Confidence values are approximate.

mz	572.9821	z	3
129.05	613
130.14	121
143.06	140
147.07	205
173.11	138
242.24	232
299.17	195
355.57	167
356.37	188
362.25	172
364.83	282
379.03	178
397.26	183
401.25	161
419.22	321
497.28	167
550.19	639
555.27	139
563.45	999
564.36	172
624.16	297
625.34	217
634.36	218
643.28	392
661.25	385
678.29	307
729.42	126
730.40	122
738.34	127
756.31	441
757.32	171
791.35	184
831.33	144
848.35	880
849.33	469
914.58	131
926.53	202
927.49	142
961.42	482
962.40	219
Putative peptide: LKEGQSIIGLQMGTNK
Conf.: firm, 99%
Modifications: none
Calculated mass: 1715.9240 Da
Precursor error: +0.3 ppm
Protein: Transgelin (tagln2.L, A0A1L8FCQ5)
Organism: Xenopus laevis
Fragment assignments: 848.35 y8; 550.19 y5; 129.05 y1-H2O; 961.42 y9; 849.33 y8 M+1; 756.31 b7; 643.28 b6; 661.25 y6-NH3; 419.22 y4; 678.29 y6; 242.24 b2; 962.40 y9 M+1; 147.07 y1; 926.53 b9; 791.35 y7; 362.25 y3; 757.32 b7 M+1; 401.25 y4-H2O; 831.33 y8-NH3; 927.49 b9 M+1; 738.34 y14²⁺ or b7-H2O

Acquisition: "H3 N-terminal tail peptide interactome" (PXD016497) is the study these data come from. Sample from Xenopus laevis. Streptavidin beads carrying biotinylated H3.3 tail peptides incubated with interphase or mitotic egg extracts, washed, on-bead trypsin/LysC digestion, C18 StageTip desalting; RSLCnano nanoLC coupled to an Orbitrap Fusion Tribrid; Sequest HF search (Proteome Discoverer). The sample: material: egg extract; extract: biotinylated H3.3 N-terminal tail peptide pull-down, streptavidin beads. Protease: trypsin. Fragmentation = HCD. Fragment m/z values are accurate only to about 0.5.